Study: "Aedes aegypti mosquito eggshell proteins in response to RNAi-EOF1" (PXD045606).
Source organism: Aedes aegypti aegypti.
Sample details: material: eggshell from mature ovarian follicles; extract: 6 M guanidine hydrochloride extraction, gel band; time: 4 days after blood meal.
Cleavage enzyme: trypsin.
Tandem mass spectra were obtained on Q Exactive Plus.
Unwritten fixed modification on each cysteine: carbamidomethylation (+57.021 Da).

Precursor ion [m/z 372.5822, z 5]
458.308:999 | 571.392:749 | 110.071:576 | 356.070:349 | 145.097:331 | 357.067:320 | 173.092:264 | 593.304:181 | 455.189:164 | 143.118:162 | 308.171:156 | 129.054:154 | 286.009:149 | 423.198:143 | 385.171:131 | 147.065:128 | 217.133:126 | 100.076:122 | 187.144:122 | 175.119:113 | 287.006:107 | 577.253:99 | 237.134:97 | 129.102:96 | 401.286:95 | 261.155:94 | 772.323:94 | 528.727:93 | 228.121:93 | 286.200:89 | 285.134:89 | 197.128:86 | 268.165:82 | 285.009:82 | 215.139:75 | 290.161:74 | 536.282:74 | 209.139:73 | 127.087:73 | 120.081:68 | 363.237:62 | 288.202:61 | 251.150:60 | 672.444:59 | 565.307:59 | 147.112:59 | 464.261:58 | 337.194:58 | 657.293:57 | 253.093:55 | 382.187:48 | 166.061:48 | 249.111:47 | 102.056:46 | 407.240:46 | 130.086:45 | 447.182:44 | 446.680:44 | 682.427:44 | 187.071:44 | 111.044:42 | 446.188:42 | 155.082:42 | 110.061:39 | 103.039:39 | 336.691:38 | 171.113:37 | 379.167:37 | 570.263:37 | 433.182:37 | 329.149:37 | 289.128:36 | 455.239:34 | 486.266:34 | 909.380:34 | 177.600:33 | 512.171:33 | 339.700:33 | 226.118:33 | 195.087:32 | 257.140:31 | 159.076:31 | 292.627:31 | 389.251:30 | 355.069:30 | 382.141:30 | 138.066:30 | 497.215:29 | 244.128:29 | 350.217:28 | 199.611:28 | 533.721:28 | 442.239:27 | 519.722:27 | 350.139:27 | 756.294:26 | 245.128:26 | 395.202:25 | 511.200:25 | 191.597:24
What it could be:
1) GIHVGELPFHDSDGHNK (confidence 99%)
Molecular formula: C81H119N25O26
Monoisotopic mass: 1857.8758 Da
Precursor mass error: -0.6 ppm
Matched intensity: 33%
Bonds covered: 15 of 16
Neutral mass: 1857.875 Da
Stretches of unproven order: G1-I2
Matched peaks:
102.056 immonium E
110.071 immonium H
120.081 immonium F
129.102 y1-H2O
130.086 y1-NH3
143.118 a2
147.112 y1
171.113 b2
199.611 y3^2+
228.121 y4^2+
244.128 y2-NH3
261.155 y2
290.161 b3-H2O
308.171 b3
329.149 y6^2+
350.217 int(IHV)
382.187 int(PFH)
385.171 y10^3+
407.240 b4
423.198 int(HVGE)
446.188 y8-H2O^2+
446.680 y8-NH3^2+
447.182 y8-NH3^2+ M+1
455.189 y8^2+
455.239 y4
464.261 b5
497.215 int(PFHD)
519.722 y9-H2O^2+
528.727 y9^2+
565.307 a6
570.263 y5
577.253 y10^2+
593.304 b6
657.293 y6
772.323 y7
909.380 y8